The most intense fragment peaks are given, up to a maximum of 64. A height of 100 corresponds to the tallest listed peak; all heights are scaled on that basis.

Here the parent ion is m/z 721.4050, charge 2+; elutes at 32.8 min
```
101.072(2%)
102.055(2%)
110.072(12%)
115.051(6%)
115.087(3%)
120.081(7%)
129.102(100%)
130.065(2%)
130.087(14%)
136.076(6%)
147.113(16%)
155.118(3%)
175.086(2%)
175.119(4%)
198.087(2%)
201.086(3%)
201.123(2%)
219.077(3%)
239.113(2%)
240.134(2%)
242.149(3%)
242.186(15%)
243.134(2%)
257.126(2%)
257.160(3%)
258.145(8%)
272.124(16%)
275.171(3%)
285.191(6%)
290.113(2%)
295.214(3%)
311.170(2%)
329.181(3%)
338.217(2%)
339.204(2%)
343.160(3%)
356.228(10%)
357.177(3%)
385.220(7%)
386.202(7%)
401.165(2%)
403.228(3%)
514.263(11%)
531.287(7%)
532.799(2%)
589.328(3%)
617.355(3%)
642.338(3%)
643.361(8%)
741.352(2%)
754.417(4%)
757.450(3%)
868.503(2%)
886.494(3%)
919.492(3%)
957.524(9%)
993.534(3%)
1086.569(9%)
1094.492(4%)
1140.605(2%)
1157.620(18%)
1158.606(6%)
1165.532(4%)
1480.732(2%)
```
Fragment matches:
147.11  y1 +K
275.17  y2 +Q
403.23  y3 +Q
531.29  y4 +Q
757.45  y6 +LL
886.49  y7 +E
957.52  y8 +A
1086.57  y9 +E
1157.62  y10 +A
643.36  y11++ +K
285.19  b2 +[+43.0058]-LK
356.23  b3 +A
130.09  y1-NH3
257.16  y2-H2O
258.15  y2-NH3
385.22  y3-H2O
386.20  y3-NH3
514.26  y4-NH3
1140.61  y10-NH3
338.22  b3-H2O
339.20  b3-NH3
129.10  a1
201.09  internal-AE
242.15  internal-LQ
243.13  internal-EL
272.12  internal-AEA
311.17  internal-KAE-H2O
329.18  internal-KAE
401.17  internal-AEAE
101.07  immonium Q
102.06  immonium E
Possible sequences:
1. [+43.0058]-LKAEAELLQQQK, very strong
Chemical formula: C62H108N18O21
Error: +1.3 ppm
Bond coverage: 10 of 11
Protein match: Plectin (PLEC, Q15149)
Protein positions: 2462-2473
Neutral mass: 1440.795 Da

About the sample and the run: Biological source: Homo sapiens. Experimental condition: material: lung tissue; clinical group: adjacent non-tumor lung; method: label-free LC-MS/MS, Q Exactive, basic reversed-phase fractionation; fraction: bRPLC fraction 09. The digesting enzyme was trypsin. Peptide fragmentation: HCD.